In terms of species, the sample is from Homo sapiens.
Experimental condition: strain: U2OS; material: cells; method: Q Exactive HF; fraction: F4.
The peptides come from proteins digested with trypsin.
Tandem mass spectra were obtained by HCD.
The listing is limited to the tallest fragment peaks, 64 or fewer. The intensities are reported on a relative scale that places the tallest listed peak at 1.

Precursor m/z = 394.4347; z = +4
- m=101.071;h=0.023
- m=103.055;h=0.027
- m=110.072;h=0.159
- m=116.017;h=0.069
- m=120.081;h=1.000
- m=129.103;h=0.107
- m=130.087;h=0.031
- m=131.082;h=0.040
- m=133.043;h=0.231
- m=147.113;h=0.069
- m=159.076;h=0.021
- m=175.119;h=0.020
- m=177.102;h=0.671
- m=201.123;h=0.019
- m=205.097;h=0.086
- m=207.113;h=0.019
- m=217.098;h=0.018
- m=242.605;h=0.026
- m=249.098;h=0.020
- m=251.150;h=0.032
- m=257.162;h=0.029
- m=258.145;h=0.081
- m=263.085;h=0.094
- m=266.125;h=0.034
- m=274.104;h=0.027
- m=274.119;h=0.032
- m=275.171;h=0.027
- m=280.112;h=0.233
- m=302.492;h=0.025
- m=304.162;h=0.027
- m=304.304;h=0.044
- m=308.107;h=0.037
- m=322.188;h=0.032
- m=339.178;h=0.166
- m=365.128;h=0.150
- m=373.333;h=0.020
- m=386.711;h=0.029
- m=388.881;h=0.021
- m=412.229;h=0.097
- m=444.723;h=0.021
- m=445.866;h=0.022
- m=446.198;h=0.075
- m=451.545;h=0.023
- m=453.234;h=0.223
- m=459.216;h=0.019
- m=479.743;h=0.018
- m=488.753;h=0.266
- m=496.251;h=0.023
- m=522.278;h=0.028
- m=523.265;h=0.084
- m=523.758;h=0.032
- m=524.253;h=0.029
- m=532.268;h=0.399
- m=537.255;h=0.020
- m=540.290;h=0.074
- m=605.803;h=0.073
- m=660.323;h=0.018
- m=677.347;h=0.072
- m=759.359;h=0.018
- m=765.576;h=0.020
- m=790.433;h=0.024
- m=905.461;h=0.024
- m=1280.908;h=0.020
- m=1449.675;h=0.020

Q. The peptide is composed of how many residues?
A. Residue count: 13.

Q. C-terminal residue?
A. Lysine [K].

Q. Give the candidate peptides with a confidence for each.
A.
* GFC[+57.0215]FSADLHQHQK - firm

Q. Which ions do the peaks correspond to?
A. imm(Q) (101.071); imm(H) (110.072); imm(F) (120.081); y1-18 (129.103); y1-17 (130.087); internal SA-28 (131.082); imm(C(cam)) (133.043); y1 (147.113); internal SA (159.076); a2 (177.102); b2 (205.097); internal LH (251.150); y2-18 (257.162); y2-17 (258.145); internal HQ (266.125); internal SAD (274.104); y2 (275.171); internal FC[+57.0215]-28 (280.112); y7^3 (302.492); internal FC[+57.0215] (308.107); y5^2 (339.178); b3 (365.128); y3 (412.229); y7-17^2 (444.723); y7^2 (453.234); y8-18^2 (479.743); y8^2 (488.753); y4-18 (522.278); y4-17 (523.265); y9-17^2 (523.758); y9^2 (532.268); y4 (540.290); y10^2 (605.803); y5-17 (660.323); y5 (677.347); y12^2 (759.359); y6 (790.433); y7 (905.461)

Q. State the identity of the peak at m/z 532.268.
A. That peak, m/z 532.268, is y9^2: the last 9 residues (SADLHQHQK), charge 2+.